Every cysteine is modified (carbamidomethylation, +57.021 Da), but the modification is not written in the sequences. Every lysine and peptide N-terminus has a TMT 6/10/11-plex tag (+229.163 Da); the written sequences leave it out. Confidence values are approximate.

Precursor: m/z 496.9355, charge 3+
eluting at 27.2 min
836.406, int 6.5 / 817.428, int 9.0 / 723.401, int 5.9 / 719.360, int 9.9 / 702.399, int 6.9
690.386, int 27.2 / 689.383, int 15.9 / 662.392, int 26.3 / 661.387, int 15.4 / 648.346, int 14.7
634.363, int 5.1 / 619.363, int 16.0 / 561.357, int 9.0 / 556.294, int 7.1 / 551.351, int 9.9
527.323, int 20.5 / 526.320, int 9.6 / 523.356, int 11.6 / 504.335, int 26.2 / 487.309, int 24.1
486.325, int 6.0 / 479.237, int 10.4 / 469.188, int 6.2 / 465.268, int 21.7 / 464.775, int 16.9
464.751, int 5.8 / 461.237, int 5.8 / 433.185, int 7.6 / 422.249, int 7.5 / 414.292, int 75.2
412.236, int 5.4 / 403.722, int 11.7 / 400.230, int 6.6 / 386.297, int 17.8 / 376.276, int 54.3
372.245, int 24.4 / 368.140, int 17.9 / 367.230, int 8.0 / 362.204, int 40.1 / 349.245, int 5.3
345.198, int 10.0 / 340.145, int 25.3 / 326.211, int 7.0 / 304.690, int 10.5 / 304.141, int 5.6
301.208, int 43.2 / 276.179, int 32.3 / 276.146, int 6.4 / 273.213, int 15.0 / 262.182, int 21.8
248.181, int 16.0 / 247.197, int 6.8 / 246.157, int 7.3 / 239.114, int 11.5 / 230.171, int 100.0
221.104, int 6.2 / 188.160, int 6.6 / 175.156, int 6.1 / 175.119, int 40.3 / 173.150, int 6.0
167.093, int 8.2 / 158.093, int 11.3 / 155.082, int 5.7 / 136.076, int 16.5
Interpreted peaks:
376.276 → y1+
504.335 → y2+
619.363 → y3+
301.208 → b1+
414.292 → b2+
551.351 → b3+
276.179 → b3++
304.690 → b4++
723.401 → b5+
362.204 → b5++
486.325 → y2-H2O+
487.309 → y2-NH3+
702.399 → y4-CH4SO+
817.428 → y5-CH4SO+
273.213 → a1+
386.297 → a2+
523.356 → a3+
230.171 → cleaved tag
Best candidate: ALHGDM[Oxidation]DQK, probability 99%
Chemical formula: C57[13C]8H107N15[15N]2O20S
Mass error: +2.6 ppm
Explained intensity: 48%
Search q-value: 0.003
From protein: Eukaryotic initiation factor 4A-II (Eif4a2, P10630)
Measured neutral mass: 1487.785 Da
Termini: one end was not made by the enzyme

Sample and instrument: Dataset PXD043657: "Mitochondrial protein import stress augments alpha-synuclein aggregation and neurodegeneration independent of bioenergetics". Biological source: Mus musculus. Recorded for this sample: material: spinal cord, Triton X-100 insoluble fraction; extract: 0.5% Triton X-100 insoluble fraction. The digestion used trypsin. Acquisition was done on Orbitrap Fusion Lumos.